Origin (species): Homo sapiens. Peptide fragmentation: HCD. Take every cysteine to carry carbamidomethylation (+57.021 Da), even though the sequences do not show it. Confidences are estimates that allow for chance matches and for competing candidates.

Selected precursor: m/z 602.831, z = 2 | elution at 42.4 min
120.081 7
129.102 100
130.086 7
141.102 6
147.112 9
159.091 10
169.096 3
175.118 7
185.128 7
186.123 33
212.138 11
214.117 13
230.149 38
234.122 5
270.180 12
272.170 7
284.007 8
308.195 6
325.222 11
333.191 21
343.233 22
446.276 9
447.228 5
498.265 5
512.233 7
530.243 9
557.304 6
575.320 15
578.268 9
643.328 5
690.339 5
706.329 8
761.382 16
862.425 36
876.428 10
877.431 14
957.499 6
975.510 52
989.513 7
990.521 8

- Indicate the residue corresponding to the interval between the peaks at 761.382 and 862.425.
  The residue matching the gap of 101.043 is threonine (T), residue mass 101.048.

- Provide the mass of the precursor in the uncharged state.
  First m/z − 1.00728, then × 2: 1203.647 Da.

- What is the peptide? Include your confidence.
  TKLTADELWK
Confidence: almost certain, 99%
Other candidates: none in contention

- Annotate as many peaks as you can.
  147.112 y1 +K
333.191 y2 +W
446.276 y3 +L
575.320 y4 +E
690.339 y5 +D
761.382 y6 +A
862.425 y7 +T
975.510 y8 +L
230.149 b2 +TK
343.233 b3 +L
129.102 y1-18
130.086 y1-17
557.304 y4-18
957.499 y8-18
212.138 b2-18
325.222 b3-18
159.091 imm W

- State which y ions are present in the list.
  y1, y2, y3, y4, y5, y6, y7 and y8.

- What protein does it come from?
  Small ribosomal subunit protein uS5m (MRPS5, P82675), residues 91 to 100.

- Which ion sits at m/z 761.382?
  The ion observed at m/z 761.382 is y6. It represents the last 6 residues (ADELWK), charge 1+.